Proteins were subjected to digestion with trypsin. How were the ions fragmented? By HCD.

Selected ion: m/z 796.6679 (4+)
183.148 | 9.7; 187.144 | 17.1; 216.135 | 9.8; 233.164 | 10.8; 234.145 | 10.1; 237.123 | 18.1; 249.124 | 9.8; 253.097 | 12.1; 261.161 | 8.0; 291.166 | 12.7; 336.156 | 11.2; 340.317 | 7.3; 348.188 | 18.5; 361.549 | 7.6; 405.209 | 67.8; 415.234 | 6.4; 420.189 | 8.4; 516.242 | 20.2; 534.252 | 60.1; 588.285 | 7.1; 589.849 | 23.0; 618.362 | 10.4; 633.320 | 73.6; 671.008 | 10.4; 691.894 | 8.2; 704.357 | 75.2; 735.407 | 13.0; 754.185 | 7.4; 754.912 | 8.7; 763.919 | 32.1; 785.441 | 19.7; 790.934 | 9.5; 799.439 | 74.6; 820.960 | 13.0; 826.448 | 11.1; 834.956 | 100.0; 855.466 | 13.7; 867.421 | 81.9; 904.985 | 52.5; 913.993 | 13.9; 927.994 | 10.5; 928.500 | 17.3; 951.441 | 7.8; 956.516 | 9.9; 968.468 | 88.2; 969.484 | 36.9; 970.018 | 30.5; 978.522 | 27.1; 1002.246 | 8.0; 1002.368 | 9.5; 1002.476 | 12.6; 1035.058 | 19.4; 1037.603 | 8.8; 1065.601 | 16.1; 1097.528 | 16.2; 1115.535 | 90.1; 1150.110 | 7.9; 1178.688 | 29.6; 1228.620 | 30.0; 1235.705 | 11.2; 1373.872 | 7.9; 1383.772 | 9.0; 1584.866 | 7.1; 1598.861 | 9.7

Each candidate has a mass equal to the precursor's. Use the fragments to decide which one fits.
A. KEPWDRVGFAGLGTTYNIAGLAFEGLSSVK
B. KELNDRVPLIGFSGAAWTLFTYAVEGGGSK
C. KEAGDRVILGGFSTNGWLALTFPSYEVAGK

B, namely KELNDRVPLIGFSGAAWTLFTYAVEGGGSK. In terms of matched b and y ions, the counts are 1 for A, 25 for B and 1 for C.

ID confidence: firm, 99%
Peaks accounted for: {"216.135": "y2-H2O", "233.164": "int(LF-CO)", "234.145": "y2", "249.124": "int(FT)", "261.161": "int(LF)", "291.166": "y3", "336.156": "int(TYA)", "348.188": "y4", "405.209": "y5", "516.242": "y6-H2O", "534.252": "y6", "589.849": "b10(2+)", "618.362": "b11(2+)", "633.320": "y7", "691.894": "b12(2+)", "704.357": "y8", "735.407": "b13(2+)", "754.912": "b14-H2O(2+)", "763.919": "b14(2+)", "799.439": "b15(2+)", "826.448": "b16-NH3(2+)", "834.956": "b16(2+)", "855.466": "b7", "867.421": "y9", "927.994": "b17(2+)", "928.500": "b17(2+) 13C", "951.441": "y10-NH3", "968.468": "y10", "978.522": "b18(2+)", "1035.058": "b19(2+)", "1037.603": "a9", "1065.601": "b9", "1097.528": "y11-H2O", "1115.535": "y11", "1150.110": "b21-H2O(2+)", "1178.688": "b10", "1228.620": "y12", "1235.705": "b11"}